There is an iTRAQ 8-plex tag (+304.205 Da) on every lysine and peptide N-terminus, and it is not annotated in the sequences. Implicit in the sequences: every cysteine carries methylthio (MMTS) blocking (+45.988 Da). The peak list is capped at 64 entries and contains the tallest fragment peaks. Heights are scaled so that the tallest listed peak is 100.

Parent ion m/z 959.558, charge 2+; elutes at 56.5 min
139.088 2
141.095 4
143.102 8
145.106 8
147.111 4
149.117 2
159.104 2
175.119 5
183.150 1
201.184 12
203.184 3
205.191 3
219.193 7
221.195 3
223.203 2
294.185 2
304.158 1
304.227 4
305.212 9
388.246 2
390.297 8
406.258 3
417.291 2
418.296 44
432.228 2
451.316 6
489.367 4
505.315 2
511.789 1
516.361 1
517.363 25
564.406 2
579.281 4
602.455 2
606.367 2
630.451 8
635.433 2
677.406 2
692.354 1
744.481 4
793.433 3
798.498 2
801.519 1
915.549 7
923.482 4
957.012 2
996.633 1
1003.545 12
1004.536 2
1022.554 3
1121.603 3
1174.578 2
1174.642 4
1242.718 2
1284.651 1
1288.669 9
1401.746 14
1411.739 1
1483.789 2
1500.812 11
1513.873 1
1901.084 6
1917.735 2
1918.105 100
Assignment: LVINGNPITIFQER, probability 0.99
Calculated mass: 1917.0991 Da
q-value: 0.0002
Organism: Homo sapiens
Order taken from the database: P7-I8, T9-I10
Explained peaks: 175.12 (y1), 304.16 (y2), 432.23 (y3), 579.28 (y4), 793.43 (y6), 1003.55 (y8), 1174.64 (y10), 1288.67 (y11), 1401.75 (y12), 1500.81 (y13), 418.30 (b1), 517.36 (b2), 630.45 (b3), 744.48 (b4), 801.52 (b5), 915.55 (b6), 1483.79 (y13-NH3), 390.30 (a1), 489.37 (a2), 602.46 (a3), 1918.11 (parent), 305.21 (whole tag)

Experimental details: The sample comes from Homo sapiens. Sample details: strain: Calu-3; material: cells. The proteins underwent trypsin digestion. Measured on TripleTOF 5600.